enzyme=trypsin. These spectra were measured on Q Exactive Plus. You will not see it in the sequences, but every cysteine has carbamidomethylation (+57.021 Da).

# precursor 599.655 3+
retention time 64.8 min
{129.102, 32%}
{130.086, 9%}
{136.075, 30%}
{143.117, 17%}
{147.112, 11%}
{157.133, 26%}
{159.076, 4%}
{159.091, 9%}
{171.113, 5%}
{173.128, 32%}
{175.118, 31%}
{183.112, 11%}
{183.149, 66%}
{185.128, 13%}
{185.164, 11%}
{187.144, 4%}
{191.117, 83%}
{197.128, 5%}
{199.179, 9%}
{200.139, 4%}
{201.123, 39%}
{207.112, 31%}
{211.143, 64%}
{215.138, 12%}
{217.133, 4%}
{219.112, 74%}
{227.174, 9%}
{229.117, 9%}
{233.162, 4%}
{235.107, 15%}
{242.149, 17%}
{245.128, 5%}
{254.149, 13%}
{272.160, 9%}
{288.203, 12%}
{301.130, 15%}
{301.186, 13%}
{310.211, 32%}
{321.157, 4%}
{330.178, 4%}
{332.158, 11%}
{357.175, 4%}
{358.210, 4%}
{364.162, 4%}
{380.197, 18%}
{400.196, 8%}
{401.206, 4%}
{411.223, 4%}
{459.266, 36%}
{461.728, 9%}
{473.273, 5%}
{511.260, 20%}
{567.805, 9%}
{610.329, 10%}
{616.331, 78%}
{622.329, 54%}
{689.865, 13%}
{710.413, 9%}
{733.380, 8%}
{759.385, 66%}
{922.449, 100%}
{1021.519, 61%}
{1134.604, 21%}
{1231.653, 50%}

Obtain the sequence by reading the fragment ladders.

Taking the precursor at m/z 599.655 with its charge of 3+, we get a neutral mass of 1795.943 Da.

Take water plus a proton (19.018) as the start and read the y series from the C-terminus:
y1 175.118: +156.100 = R
y2 288.203: +113.085 = L/I
y? 459.266: +171.063 = a gap, perhaps G + N
y? 622.329: +163.063 = Y
y? 759.385: +137.056 = H
y? 922.449: +163.064 = Y
y? 1021.519: +99.070 = V
y? 1134.604: +113.085 = L/I
y? 1231.653: +97.049 = P
Delta mass, final y ion to intact peptide (MH+): 565.30 = an unassigned stretch

Together the steps give {565.30}PLVYHY{171.063}LR, with each open stretch written as its mass. Each L may be isoleucine.

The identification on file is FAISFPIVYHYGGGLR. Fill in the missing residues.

FAISF accounts for the 565.30 gap (calc. 565.290).
GGG accounts for the 171.063 gap (calc. 171.064).
The whole peptide comes to 1795.941 Da, against 1795.943 measured.

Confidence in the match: very strong
Peaks accounted for: 136.075: imm(Y) | 143.117: internal-GL-CO | 157.133: internal-AI-CO | 171.113: internal-GL | 173.128: internal-IS-CO | 175.118: y1 | 183.112: internal-IS-H2O | 183.149: internal-PI-CO | 185.128: internal-AI | 191.117: a2 | 201.123: internal-IS | 207.112: internal-SF-CO | 211.143: internal-PI | 217.133: internal-FP-CO | 219.112: b2 | 235.107: internal-SF | 245.128: internal-FP | 254.149: internal-AIS-H2O | 272.160: internal-AIS | 288.203: y2 | 301.130: internal-YH | 310.211: internal-PIV | 332.158: internal-SFP | 358.210: internal-FPI | 380.197: y7^2 | 400.196: internal-VYH | 459.266: y5 | 461.728: y8^2 | 473.273: internal-PIVY | 511.260: y9^2 | 567.805: y10^2 | 610.329: internal-PIVYH | 616.331: y11^2 | 622.329: y6 | 689.865: y12^2 | 733.380: y13^2 | 759.385: y7 | 922.449: y8 | 1021.519: y9 | 1134.604: y10 | 1231.653: y11